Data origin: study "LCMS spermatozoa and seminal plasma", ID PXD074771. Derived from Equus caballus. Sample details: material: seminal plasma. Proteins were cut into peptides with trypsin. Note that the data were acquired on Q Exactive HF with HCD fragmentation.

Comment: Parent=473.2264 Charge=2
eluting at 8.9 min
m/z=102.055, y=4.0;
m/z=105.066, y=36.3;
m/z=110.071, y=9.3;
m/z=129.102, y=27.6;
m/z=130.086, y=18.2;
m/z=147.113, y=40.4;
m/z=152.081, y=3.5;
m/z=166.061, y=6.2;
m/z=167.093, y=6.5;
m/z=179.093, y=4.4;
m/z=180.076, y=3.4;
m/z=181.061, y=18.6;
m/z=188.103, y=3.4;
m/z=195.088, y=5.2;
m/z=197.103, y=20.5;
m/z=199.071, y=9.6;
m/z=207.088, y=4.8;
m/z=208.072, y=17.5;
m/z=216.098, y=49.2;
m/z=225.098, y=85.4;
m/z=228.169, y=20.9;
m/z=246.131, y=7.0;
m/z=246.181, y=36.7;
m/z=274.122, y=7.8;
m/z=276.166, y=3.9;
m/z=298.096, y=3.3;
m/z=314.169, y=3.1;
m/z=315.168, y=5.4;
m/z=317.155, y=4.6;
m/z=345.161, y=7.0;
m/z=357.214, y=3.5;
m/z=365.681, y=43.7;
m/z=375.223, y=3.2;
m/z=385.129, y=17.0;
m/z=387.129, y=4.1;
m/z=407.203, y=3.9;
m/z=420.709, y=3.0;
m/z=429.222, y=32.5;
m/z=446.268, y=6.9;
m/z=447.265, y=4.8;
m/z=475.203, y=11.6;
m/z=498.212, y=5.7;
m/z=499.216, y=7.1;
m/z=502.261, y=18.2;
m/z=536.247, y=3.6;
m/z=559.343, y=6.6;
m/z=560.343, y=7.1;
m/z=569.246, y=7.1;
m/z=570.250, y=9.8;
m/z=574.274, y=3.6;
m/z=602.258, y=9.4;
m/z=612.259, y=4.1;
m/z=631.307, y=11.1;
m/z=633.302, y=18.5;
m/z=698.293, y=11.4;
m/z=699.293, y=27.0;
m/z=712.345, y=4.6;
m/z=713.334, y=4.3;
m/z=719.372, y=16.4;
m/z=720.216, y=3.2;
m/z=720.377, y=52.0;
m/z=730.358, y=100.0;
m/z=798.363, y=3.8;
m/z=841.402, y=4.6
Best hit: SQPPSMGNK, probability 98%
Mods: none
Formula: C38H64N12O14S
Error: -0.3 ppm
Share of listed intensity explained: 35%
Bond coverage: 4 of 8
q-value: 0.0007
Protein: Kazal-like domain-containing protein (LOC106781590, A0A3Q2I1A3)
Species: Equus caballus
Observed mass: 944.438 Da
Specificity: one end was not made by the enzyme
Identified fragments:
- y(1), 147.113
- y(5), 536.247
- y(6), 633.302
- y(6)++, 317.155
- y(7), 730.358
- y(7)++, 365.681
- b(2), 216.098
- y(1)-H2O, 129.102
- y(1)-NH3, 130.086
- y(7)-H2O, 712.345
- y(7)-NH3, 713.334
- y(8)-H2O++, 420.709
- b(2)-NH3, 199.071
- a(2), 188.103